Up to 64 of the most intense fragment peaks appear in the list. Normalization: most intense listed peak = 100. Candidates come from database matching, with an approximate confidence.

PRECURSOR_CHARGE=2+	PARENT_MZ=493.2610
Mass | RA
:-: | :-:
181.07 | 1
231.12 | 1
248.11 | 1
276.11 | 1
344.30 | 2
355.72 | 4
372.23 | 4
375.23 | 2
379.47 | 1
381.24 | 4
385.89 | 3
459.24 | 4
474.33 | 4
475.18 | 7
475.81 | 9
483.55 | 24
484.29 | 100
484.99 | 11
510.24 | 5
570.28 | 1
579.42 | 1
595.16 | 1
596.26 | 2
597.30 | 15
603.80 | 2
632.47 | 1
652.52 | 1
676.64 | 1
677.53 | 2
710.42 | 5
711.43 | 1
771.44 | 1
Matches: {"QFLSETEK(+4)": 0.99}
Elemental formula: C43H64[2H]4N10O16; Precursor error: +0.9 ppm; Cleavages seen: 4 of 7; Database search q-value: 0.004; Organism: Homo sapiens
Fragment assignments:
355.72 y6^2
372.23 b3-NH3
381.24 y3
459.24 b4-NH3
484.29 p-H2O^2
484.99 p-NH3^2
510.24 y4
597.30 y5
710.42 y6
711.43 y6+i

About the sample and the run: This one is from Homo sapiens. Affinity purification of GFP-tagged H/ACA RNP proteins (NAF1, NHP2, GAR1) from inducible HEK293 cells with SILAC labelling against control cells without the tagged protein. The aim is to map the interactome and the assembly intermediates of box H/ACA RNPs. Sample conditions: strain: Flp-In T-REx 293; material: cells; time: 3 h induction. The digest was prepared with trypsin. Recorded on LTQ Orbitrap Elite. The fragment scans are low resolution (about ±0.5 m/z).